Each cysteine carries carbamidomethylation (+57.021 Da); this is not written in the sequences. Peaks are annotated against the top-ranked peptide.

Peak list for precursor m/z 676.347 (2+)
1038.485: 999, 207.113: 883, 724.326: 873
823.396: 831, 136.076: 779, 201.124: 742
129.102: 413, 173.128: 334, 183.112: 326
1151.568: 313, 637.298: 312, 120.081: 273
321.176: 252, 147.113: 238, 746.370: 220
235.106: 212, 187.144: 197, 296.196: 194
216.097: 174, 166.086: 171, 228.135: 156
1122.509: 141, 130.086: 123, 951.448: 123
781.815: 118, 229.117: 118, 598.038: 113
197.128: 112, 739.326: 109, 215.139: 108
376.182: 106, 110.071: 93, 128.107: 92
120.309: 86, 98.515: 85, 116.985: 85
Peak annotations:
m/z 147.113: y1 +K
m/z 321.176: y3 +SS
m/z 637.298: y6 +GCV
m/z 724.326: y7 +S
m/z 823.396: y8 +V
m/z 951.448: y9 +Q
m/z 1038.485: y10 +S
m/z 1151.568: y11 +I
m/z 201.124: b2 +VT
m/z 129.102: y1-H2O
m/z 130.086: y1-NH3
m/z 183.112: b2-H2O
m/z 296.196: b3-H2O
m/z 173.128: a2
m/z 187.144: TI-CO internal
m/z 197.128: TI-H2O internal
m/z 215.139: TI internal
m/z 216.097: SQ internal
m/z 228.135: QV internal
Plausible peptides:
1) VTISQVSGCVSSK [99%]
Modifications: only the fixed ones
Monoisotopic mass: 1350.6813 Da
Matched intensity: 65%
Bond coverage: 8 of 12
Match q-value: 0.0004
Protein: SprC (sprC, A1E5U3)
Protein positions: 376-388
Order taken from the database: V1-T2, G8-V10

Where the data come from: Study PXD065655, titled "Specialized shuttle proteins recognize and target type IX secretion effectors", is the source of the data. Material from Flavobacterium johnsoniae was analysed. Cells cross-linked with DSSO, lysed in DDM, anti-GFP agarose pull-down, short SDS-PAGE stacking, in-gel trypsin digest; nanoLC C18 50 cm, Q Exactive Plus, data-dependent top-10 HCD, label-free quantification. Sample details: strain: CJ1827 (streptomycin-resistant derivative of ATCC 17061); material: cell lysate; medium: Casitone Yeast Extract (CYE); extract: anti-GFP co-immunoprecipitation after DSSO cross-linking. Enzyme used for proteolysis: trypsin. The data come from Q Exactive Plus. Multiply charged fragments may be listed at their singly charged m/z, since the data were charge-deconvoluted.